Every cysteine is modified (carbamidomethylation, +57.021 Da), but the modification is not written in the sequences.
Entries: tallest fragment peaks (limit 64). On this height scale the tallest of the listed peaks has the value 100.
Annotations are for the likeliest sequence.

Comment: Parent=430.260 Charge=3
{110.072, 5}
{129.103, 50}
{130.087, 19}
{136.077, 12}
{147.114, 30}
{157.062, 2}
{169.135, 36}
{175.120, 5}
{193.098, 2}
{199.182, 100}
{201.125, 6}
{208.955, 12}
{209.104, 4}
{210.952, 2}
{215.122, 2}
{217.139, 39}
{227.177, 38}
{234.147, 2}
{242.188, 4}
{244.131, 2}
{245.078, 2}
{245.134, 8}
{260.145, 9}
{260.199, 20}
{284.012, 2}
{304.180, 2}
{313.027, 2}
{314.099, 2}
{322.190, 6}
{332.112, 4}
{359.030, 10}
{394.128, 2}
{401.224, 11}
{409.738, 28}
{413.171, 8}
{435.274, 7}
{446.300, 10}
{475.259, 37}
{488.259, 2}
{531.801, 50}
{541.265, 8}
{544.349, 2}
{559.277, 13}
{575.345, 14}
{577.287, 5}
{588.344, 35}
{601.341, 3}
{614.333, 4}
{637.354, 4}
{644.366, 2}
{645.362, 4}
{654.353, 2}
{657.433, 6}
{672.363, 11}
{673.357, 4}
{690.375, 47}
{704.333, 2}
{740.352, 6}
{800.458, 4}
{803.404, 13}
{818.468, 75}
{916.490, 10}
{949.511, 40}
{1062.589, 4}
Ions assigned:
| m/z | ion |
|---|---|
| 129.103 | y1-H2O |
| 130.087 | y1-NH3 |
| 147.114 | y1 |
| 199.182 | a2 |
| 217.139 | internal-LM-CO |
| 227.177 | b2 |
| 242.188 | y2-H2O |
| 244.131 | internal-KD |
| 245.078 | internal-DE |
| 245.134 | internal-LM |
| 260.145 | internal-MK |
| 260.199 | y2 |
| 314.099 | internal-DES-H2O |
| 332.112 | internal-DES |
| 401.224 | y7-NH3²⁺ |
| 409.738 | y7²⁺ |
| 446.300 | y4 |
| 475.259 | y8²⁺ |
| 488.259 | internal-LMKD |
| 531.801 | y9²⁺ |
| 575.345 | y5 |
| 588.344 | y10²⁺ |
| 672.363 | y6-H2O |
| 690.375 | y6 |
| 800.458 | y7-H2O |
| 818.468 | y7 |
| 949.511 | y8 |
| 1062.589 | y9 |
Top candidate: ILLMKDESVLK (secure, 99%)
Explained intensity: 76% | Backbone bonds with an ion: 9 of 10 | Organism: Homo sapiens | Neutral mass: 1287.758 Da | Order not shown by the fragments: S8-V9

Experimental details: The origin of the sample is Homo sapiens. The digesting enzyme was trypsin. MS2 fragmentation method: HCD.